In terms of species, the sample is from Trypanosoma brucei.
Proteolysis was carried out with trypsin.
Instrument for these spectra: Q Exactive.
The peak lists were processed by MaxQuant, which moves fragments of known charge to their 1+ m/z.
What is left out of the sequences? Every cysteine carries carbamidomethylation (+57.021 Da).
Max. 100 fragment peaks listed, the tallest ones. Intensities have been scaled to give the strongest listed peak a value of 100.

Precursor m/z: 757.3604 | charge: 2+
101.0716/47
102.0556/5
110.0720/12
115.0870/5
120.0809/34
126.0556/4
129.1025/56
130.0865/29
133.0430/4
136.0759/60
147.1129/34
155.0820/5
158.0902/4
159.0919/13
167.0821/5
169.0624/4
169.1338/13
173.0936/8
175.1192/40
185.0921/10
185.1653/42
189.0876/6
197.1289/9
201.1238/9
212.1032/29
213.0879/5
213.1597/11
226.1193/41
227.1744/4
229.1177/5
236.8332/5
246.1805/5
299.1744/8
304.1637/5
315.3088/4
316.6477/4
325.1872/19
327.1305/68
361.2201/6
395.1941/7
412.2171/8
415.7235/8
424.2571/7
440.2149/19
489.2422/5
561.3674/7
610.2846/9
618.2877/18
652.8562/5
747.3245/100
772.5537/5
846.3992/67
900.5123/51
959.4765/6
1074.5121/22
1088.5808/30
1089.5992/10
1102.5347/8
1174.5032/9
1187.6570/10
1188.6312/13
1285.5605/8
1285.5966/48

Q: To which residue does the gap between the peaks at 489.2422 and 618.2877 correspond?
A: The observed gap, 129.0455, agrees with the residue mass of glutamate (E), 129.0426.

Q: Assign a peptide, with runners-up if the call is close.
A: LDPNDLVEEANER (confidence 99%)

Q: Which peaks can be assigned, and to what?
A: y6 at 747.32, int. DPN at 327.13, y7 at 846.40, y11 at 1285.60, y1 at 175.12, y9 at 1074.51, b4 at 440.21, y5 at 618.29, a2 at 201.12, a4 at 412.22, y8 at 959.48, b2 at 229.12, y4 at 489.24, y2 at 304.16, immonium E at 102.06, y1-NH3 at 158.09

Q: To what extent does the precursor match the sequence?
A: Calculated m/z: 757.3601; error: +0.4 ppm.

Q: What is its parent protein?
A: Dynein heavy chain, putative (30J2.85, Q585U4), residues 730 to 742.